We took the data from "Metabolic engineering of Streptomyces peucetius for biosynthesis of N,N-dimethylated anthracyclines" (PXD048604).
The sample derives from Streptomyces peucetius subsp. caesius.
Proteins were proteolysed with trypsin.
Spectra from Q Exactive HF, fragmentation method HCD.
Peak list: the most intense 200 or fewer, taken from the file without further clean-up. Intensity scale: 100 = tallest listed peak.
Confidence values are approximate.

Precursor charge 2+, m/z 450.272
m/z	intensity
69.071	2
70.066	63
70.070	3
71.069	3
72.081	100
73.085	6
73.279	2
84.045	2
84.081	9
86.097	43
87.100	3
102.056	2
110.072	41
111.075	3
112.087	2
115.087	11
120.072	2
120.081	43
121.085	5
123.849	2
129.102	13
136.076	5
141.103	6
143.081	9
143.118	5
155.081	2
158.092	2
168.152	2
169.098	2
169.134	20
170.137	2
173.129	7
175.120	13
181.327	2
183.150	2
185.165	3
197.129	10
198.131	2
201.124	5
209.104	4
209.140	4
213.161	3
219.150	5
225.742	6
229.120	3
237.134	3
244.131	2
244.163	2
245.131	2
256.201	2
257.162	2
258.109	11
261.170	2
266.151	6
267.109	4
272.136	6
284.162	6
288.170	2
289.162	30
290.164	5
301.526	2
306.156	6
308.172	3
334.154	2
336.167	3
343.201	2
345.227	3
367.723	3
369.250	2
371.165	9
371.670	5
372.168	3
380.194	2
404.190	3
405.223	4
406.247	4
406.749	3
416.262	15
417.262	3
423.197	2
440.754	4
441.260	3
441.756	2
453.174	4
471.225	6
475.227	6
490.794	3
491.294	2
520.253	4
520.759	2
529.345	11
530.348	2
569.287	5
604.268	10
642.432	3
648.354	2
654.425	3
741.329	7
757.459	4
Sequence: AADLLAAVR - 99%
Modified residues: none
Calculated mass: 898.5236 Da
Annotation: Imm-V at 72.081 | Imm-V isotope at 73.085 | Imm-L/I at 86.097 | Imm-L/I isotope at 87.100 | Imm-R-NH3 at 112.087 | a2 at 115.087 | b2 at 143.081 | y1-NH3 at 158.092 | y1 at 175.120 | y2-NH3 at 257.162 | b3 at 258.109 | y3 at 345.227 | LLAA internal at 369.250 | y4 at 416.262 | y4 isotope at 417.262 | y5 at 529.345 | y5 isotope at 530.348 | y6 at 642.432 | y7 at 757.459
Another precursor seems to contribute: VPAHVDKIVFPVSIHEADNR, 5+, precursor 449.45. Ions: b2 at 197.129 | y2 at 289.162 | y3 at 404.190 | b4 at 405.223 | y4 at 475.227 | y5 at 604.268 | y6 at 741.329